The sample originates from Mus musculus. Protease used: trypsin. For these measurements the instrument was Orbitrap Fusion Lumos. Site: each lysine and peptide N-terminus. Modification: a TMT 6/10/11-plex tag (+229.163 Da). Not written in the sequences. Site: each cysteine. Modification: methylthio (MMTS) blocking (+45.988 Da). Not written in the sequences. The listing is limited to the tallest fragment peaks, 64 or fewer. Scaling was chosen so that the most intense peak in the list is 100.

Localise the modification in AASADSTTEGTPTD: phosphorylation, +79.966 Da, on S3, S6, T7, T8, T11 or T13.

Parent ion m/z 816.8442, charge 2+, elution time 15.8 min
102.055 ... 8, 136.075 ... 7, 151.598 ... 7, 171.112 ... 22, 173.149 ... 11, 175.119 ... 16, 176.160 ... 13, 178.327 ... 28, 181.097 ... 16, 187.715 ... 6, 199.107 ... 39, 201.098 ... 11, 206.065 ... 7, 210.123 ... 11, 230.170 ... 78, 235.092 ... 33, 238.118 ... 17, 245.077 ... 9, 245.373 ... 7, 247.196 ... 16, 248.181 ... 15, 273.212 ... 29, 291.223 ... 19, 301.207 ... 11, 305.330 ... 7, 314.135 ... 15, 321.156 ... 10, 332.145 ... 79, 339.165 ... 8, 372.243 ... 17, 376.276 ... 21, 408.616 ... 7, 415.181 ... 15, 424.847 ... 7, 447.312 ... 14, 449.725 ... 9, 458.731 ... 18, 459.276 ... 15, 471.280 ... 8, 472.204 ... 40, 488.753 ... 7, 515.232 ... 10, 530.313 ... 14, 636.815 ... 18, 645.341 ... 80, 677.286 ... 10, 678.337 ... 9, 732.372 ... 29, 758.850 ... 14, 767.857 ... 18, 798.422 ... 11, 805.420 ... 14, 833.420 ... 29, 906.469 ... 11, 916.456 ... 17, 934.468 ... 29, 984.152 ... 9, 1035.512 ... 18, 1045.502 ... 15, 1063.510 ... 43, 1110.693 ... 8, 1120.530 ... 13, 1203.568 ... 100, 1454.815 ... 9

Placement on T11 fits y2 at 235.092 and y3 at 332.145; placement on T13 does not. Supporting ion data: b8 at 934.468, b9 at 1063.510 and b10 at 1120.530. Fit: T11, not T8. Judged by b7 at 833.420, b8 at 934.468 and b9 at 1063.510, the fit is to T11 and not to T7. The site is T11: AASADSTTEGT[Phospho]PTD.

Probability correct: 0.99
Peaks accounted for:
  102.055 Imm-E
  171.112 int(PT-CO)
  181.097 int(PT-H2O)
  199.107 int(PT)
  230.170 whole tag
  235.092 y2
  273.212 a1
  301.207 b1
  314.135 y3-H2O
  332.145 y3
  372.243 b2
  415.181 y4-H3PO4
  459.276 b3
  472.204 y5-H3PO4
  530.313 b4
  645.341 b5
  732.372 b6
  767.857 parent-H3PO4++
  805.420 a7
  833.420 b7
  906.469 a8
  916.456 b8-H2O
  934.468 b8
  1035.512 a9
  1045.502 b9-H2O
  1063.510 b9
  1120.530 b10
  1203.568 b11-H3PO4